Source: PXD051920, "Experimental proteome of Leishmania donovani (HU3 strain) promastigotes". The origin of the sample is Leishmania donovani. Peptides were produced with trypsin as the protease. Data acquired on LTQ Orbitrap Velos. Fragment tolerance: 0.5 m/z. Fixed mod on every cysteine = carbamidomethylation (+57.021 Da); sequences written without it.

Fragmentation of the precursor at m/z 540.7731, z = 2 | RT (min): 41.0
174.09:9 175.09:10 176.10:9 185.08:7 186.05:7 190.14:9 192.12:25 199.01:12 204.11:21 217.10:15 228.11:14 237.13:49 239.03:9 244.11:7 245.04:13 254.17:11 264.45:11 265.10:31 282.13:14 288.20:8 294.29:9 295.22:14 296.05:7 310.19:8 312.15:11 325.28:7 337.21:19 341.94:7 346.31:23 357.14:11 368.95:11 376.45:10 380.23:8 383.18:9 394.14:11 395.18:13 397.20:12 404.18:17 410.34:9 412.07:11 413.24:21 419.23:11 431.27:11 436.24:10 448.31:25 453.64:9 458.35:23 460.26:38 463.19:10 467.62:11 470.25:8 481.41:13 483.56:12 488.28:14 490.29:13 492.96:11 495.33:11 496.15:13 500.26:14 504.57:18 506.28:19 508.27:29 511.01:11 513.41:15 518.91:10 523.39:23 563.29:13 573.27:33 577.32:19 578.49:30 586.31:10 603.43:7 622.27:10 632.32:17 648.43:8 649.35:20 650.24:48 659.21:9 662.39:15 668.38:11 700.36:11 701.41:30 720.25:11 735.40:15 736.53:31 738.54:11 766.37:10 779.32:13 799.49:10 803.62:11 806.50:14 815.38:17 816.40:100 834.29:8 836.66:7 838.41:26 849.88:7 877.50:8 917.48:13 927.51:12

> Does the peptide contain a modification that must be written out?
None to report.

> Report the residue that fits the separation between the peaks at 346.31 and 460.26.
Taking the difference yields 113.95, in agreement with asparagine (N), residue mass 114.04.

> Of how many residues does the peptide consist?
Residues: 10.

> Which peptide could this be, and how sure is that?
YTDQLNAAGK
Estimated confidence: almost certain, 99%

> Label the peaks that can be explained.
ion	m/z
y2 +GK	204.11
y4 +AA	346.31
y5 +N	460.26
y6 +L	573.27
y7 +Q	701.41
y8 +D	816.40
y9 +T	917.48
b2 +YT	265.10
b3 +D	380.23
b4 +Q	508.27
b6 +LN	735.40
b8 +AA	877.50
y2-H2O	186.05
a2	237.13

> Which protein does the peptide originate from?
Vesicle-fusing ATPase (CGC20_31675, A0A504XRH1), residues 520 to 529; number of other genes with the same peptide: 1.